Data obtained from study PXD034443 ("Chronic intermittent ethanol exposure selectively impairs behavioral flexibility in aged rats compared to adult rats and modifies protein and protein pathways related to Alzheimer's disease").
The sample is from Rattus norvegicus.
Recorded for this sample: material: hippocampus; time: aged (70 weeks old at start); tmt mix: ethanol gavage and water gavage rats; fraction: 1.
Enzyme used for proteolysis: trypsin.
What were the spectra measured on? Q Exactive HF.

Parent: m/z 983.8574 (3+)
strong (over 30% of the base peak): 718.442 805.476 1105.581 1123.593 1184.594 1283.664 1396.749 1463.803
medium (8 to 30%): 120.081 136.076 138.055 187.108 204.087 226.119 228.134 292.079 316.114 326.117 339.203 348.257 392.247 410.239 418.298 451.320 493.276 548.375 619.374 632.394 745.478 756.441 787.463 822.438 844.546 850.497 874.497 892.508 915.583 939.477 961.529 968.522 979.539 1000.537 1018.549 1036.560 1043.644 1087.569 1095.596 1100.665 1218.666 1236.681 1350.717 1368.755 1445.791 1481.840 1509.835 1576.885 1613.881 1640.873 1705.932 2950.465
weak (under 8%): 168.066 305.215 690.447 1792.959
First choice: (+304.21)-LSNVSSSGSINLLESPQLATLAEDVT (near certain)
Calculated mass: 2948.5515 Da | Mass error: -0.4 ppm | Share of listed intensity explained: 51% | Backbone bonds with an ion: 14 of 25 | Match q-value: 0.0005 | Protein match: Microtubule-associated protein 2 (Map2, P15146) | Position in protein: 1828-1853 | Protein's organism: Rattus norvegicus | Stretches of unproven order: S2-N3, P16-T26
Explained peaks: 187.11 (internal-VS), 226.12 (internal-PQ), 228.13 (internal-IN), 305.22 (tag ion), 316.11 (internal-AED), 339.20 (internal-PQL), 410.24 (internal-PQLA), 418.30 (b1), 619.37 (b3), 690.45 (a4), 718.44 (b4), 787.46 (b5-H2O), 805.48 (b5), 874.50 (b6-H2O), 892.51 (b6), 961.53 (b7-H2O), 979.54 (b7), 1018.55 (b8-H2O), 1036.56 (b8), 1095.60 (a9), 1105.58 (b9-H2O), 1123.59 (b9), 1218.67 (b10-H2O), 1236.68 (b10), 1350.72 (b11), 1445.79 (b12-H2O), 1463.80 (b12), 1576.89 (b13), 1705.93 (b14), 1792.96 (b15)